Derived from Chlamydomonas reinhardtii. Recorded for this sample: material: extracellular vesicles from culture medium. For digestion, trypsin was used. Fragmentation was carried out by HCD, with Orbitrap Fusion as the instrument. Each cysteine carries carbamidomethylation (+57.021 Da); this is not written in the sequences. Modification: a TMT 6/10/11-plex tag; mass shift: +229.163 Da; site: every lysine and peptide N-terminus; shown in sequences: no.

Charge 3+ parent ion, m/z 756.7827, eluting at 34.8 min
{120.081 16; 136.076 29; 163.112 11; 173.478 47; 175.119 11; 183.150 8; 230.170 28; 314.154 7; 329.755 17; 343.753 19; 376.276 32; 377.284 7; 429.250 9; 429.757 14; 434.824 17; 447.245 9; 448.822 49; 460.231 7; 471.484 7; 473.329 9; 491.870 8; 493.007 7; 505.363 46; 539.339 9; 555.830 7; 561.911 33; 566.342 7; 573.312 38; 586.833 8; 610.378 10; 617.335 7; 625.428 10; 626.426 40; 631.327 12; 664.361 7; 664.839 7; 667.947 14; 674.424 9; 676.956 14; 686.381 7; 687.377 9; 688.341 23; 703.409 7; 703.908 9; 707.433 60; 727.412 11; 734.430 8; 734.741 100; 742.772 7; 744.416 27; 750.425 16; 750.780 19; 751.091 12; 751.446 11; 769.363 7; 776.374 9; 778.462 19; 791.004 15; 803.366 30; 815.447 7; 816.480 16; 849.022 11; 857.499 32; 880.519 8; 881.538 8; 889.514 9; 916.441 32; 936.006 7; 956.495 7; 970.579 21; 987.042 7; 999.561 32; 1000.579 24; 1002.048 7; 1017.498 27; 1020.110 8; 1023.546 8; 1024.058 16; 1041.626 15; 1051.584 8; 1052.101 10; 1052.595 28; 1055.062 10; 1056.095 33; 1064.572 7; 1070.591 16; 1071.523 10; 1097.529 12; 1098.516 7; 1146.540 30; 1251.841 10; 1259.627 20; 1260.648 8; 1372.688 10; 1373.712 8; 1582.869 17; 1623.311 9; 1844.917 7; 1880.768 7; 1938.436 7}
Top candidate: KVPILLETIDDLGNNR
Reliability: high, 99%
Modifications: only the fixed ones
Calculated mass: 2267.3255 Da
Mass error: +0.3 ppm
Backbone bonds with an ion: 11 of 15
From protein: Uncharacterized protein (CHLRE_07g321400v5, A0A2K3DJ22)
Observed mass: 2267.326 Da
Specificity: one end was not made by the enzyme
Order not shown by the fragments: K1-V2, P3-I4, G13-N15
Assigned peaks: 448.822: b4++; 505.363: b5++; 626.426: b7++; 573.312: y5; 561.911: b6++; 916.441: y8; 803.366: y7; 1146.540: y10; 230.170: intact tag; 1017.498: y9; 688.341: y6; 1259.627: y11; 750.780: prec-H2O+++; 343.753: b2++; 791.004: b10++; 676.956: b8++; 667.947: b8-H2O++; 175.119: y1; 1251.841: b7; 460.231: y4